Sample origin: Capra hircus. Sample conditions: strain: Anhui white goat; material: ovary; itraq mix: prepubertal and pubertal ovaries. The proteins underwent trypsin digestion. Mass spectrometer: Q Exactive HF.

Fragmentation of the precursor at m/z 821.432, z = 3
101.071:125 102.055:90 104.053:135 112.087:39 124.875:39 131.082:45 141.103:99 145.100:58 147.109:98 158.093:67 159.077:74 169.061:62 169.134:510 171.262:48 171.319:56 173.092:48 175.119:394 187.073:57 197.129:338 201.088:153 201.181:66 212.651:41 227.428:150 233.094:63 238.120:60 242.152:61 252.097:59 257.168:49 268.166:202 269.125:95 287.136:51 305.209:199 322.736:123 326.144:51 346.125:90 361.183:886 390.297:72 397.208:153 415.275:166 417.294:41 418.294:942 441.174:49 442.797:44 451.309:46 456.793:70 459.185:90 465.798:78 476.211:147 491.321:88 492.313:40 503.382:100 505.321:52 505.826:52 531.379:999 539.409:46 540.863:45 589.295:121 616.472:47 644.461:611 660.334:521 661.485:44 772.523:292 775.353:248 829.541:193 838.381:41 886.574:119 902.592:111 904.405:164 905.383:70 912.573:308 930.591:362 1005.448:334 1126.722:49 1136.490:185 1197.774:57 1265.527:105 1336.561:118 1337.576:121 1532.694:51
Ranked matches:
#1 [+304.2054]-ILLQGTPVAQ[+0.9840]MTEDAIDGER - 0.80
#2 [+304.2054]-ILLQGTPVAQMTEDAIDGER isolated at M+1 - 0.15
A deamidated peptide is hard to tell from a heavier isotope of the unmodified one.
Protein match: Complement C3 (C3, Q2UVX4) | Taxon: Bos taurus
Interpreted peaks (best match): immonium Q (101.07) | immonium E (102.06) | immonium M (104.05) | immonium R-NH3 (112.09) | int GT-CO (131.08) | y1-NH3+ (158.09) | int GT (159.08) | int PV-CO (169.13) | int AQ[+0.9840]-CO (173.09) | y1+ (175.12) | int DA (187.07) | int PV (197.13) | int AQ[+0.9840] (201.09) | int MT (233.09) | int LQ (242.15) | int PVA (268.17) | y2-NH3+ (287.14) | int TED (346.13) | y3+ (361.18) | a1+ (390.30) | int PVAQ[+0.9840] (397.21) | b1+ (418.29) | y4-NH3+ (459.19) | y4+ (476.21) | a2+ (503.38) | b2+ (531.38) | y5+ (589.30) | a3+ (616.47) | b3+ (644.46) | y6+ (660.33) | b4+ (772.52) | y7+ (775.35) | b5+ (829.54) | a6+ (902.59) | y8+ (904.41) | b6-H2O+ (912.57) | b6+ (930.59) | y9+ (1005.45) | b8+ (1126.72) | y10+ (1136.49) | b9+ (1197.77) | y11+ (1265.53) | y12+ (1336.56) | y12+ iso1 (1337.58) | y14+ (1532.69)